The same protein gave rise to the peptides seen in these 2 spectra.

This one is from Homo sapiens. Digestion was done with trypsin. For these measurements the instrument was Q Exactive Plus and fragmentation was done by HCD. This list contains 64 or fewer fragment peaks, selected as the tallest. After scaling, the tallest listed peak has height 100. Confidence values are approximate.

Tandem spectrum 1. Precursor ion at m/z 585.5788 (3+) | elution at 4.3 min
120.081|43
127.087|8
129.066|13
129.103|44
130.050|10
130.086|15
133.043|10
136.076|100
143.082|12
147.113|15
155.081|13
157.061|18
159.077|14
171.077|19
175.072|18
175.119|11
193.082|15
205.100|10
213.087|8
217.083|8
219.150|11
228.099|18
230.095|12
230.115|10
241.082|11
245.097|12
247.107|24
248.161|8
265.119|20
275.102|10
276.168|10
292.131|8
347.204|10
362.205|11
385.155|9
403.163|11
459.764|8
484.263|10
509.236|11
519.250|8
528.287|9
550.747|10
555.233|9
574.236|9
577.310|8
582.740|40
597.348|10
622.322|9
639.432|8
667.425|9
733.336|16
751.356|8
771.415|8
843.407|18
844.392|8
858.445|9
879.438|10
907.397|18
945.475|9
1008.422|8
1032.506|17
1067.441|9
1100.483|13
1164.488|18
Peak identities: y1 = 147.113, y2 = 248.161, y6 = 733.336, y8 = 907.397, y9 = 1067.441, y10 = 1164.488, y10^2 = 582.740, b2 = 245.097, b4 = 403.163, y1-H2O = 129.103, y1-NH3 = 130.086, y10-CH4SO = 1100.483, y10-CH4SO^2 = 550.747, y10-NH3^2 = 574.236, b4-H2O = 385.155, immonium C(cam) = 133.043
Proposed sequence: (ac)-AMTGSTPC(cam)SSM(ox)SNHTK
Assignment confidence: secure, 98%

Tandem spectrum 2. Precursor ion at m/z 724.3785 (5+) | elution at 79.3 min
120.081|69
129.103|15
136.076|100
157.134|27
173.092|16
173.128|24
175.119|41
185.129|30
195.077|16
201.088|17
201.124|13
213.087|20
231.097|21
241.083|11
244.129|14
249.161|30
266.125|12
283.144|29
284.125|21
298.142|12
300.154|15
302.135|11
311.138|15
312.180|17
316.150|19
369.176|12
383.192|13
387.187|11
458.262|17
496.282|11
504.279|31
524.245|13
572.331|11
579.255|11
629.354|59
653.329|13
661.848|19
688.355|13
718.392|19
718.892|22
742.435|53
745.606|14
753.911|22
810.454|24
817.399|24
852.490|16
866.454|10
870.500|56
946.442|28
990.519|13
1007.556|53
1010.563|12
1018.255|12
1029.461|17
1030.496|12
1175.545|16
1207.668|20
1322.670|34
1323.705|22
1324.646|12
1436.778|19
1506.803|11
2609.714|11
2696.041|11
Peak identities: y1 = 175.119, y2 = 312.180, y4 = 572.331, y5 = 629.354, y6 = 742.435, y7 = 870.500, y8 = 1007.556, y8^2 = 504.279, y10 = 1207.668, y11^2 = 661.848, y12^2 = 718.392, y13 = 1506.803, y13^2 = 753.911, y14^2 = 810.454, y18^2 = 1010.563, b2 = 244.129, b3^2 = 173.092, b4 = 458.262, b6 = 688.355, b7 = 817.399, b8 = 946.442, b9^2 = 524.245, b10 = 1175.545, y8-NH3 = 990.519, y11-NH3^2 = 653.329, b9-H2O = 1029.461, IA-CO internal = 157.134, TV-CO internal = 173.128, IA internal = 185.129, AE internal = 201.088, TV internal = 201.124, TE-H2O internal = 213.087, TE internal = 231.097, HQ internal = 266.125, FY-CO internal = 283.144, AET-H2O internal = 284.125, IDS-H2O internal = 298.142, AID internal = 300.154, AET internal = 302.135, FY internal = 311.138, IDS internal = 316.150, AIDS internal = 387.187, immonium F = 120.081, immonium Y = 136.076, y12^2+i = 718.892
Proposed sequence: KDTLTEEETQFYIAETVLAIDSIHQLGFIHR
Assignment confidence: secure, 99%

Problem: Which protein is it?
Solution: Serine/threonine-protein kinase 38 (STK38, Q15208).

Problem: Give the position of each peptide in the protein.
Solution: AMTGSTPCSSMSNHTK (2-17), KDTLTEEETQFYIAETVLAIDSIHQLGFIHR (181-211).

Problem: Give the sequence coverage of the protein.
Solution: 10% (47 of 465 residues).